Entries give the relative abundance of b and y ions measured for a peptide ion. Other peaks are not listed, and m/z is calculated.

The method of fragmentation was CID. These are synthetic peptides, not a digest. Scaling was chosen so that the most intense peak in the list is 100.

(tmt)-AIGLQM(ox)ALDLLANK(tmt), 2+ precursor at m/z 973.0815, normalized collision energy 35
1531.8716 ... 14 <y12>
1384.8071 ... 14 <b11>
1271.7230 ... 14 <b10>
1158.6390 ... 57 <b9>
1086.6720 ... 29 <y8>
1015.6349 ... 14 <y7>
902.5508 ... 43 <y6>
787.5239 ... 100 <y5>
712.4555 ... 43 <b5>
674.4398 ... 29 <y4>
584.3969 ... 29 <b4>
561.3558 ... 43 <y3>
490.3187 ... 29 <y2>
471.3128 ... 14 <b3>
414.2914 ... 29 <b2>
376.2757 ... 14 <y1>

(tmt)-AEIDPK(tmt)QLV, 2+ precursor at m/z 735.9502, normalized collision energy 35
1170.6931 ... 3 <y8>
1041.6505 ... 5 <y7>
928.5665 ... 5 <y6>
813.5396 ... 91 <y5>
677.4108 ... 24 <b8++>
658.3609 ... 100 <b4>
620.8687 ... 13 <b7++>
556.8394 ... 5 <b6++>
543.3340 ... 6 <b3>
430.2499 ... 10 <b2>
301.2073 ... 3 <b1>

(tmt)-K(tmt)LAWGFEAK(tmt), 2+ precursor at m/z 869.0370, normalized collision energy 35
1361.7982 ... 32 <b8>
1290.7611 ... 85 <b7>
1161.7185 ... 27 <b6>
1150.6458 ... 100 <y8>
1037.5618 ... 49 <y7>
1014.6501 ... 29 <b5>
966.5247 ... 59 <y6>
957.6286 ... 32 <b4>
780.4453 ... 98 <y5>
771.5493 ... 85 <b3>
723.4238 ... 22 <y4>
700.5121 ... 46 <b2>
681.4027 ... 12 <b8++>
645.8842 ... 12 <b7++>
587.4281 ... 95 <b1>
581.3629 ... 10 <b6++>
576.3555 ... 24 <y3>
507.8287 ... 2 <b5++>
447.3128 ... 90 <y2>
376.2757 ... 44 <y1>